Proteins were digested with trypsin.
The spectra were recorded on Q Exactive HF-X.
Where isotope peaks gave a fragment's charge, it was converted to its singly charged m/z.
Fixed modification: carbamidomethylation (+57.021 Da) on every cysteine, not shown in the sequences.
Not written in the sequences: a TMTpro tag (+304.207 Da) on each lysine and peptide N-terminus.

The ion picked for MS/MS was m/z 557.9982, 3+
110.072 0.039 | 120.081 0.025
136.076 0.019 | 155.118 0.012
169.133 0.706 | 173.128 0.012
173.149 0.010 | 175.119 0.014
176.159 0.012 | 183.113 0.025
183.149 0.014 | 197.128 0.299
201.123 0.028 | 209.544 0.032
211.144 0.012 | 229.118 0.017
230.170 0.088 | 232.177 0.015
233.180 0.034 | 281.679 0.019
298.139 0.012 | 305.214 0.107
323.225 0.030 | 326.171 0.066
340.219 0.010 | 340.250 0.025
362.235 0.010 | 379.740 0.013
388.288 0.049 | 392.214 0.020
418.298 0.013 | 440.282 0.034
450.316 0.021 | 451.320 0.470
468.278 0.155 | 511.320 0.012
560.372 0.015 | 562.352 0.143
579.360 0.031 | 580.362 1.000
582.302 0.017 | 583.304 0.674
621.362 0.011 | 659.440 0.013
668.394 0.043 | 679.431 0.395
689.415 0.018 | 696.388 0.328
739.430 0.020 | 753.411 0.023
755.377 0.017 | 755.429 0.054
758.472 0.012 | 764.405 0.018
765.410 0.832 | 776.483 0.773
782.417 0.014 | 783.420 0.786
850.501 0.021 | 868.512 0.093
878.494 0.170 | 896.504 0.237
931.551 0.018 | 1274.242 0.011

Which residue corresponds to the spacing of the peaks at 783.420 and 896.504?
They sit 113.084 apart, and that matches leucine or isoleucine (L/I) (residue mass 113.084).

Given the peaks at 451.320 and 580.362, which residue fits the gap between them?
With a residue mass of 129.043, glutamate (E) matches the gap of 129.042.

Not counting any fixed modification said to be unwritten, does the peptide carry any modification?
Negative.

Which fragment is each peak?
451.320: y1, 580.362: y2, 679.431: y3, 340.219: y3++, 776.483: y4, 468.278: b1, 583.304: b2, 696.388: b3, 783.420: b4, 896.504: b5, 562.352: y2-H2O, 281.679: y2-H2O++, 758.472: y4-H2O, 379.740: y4-H2O++, 765.410: b4-H2O, 878.494: b5-H2O, 440.282: a1, 668.394: a3, 755.429: a4, 868.512: a5, 169.133: internal PV-CO, 173.128: internal IS-CO, 183.113: internal IS-H2O, 183.149: internal LP-CO, 197.128: internal PV, 201.123: internal IS, 211.144: internal LP, 229.118: internal DI, 326.171: internal PVE, 136.076: imm Y, 305.214: whole tag

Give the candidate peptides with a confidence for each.
1. YDISLPVEK | 99%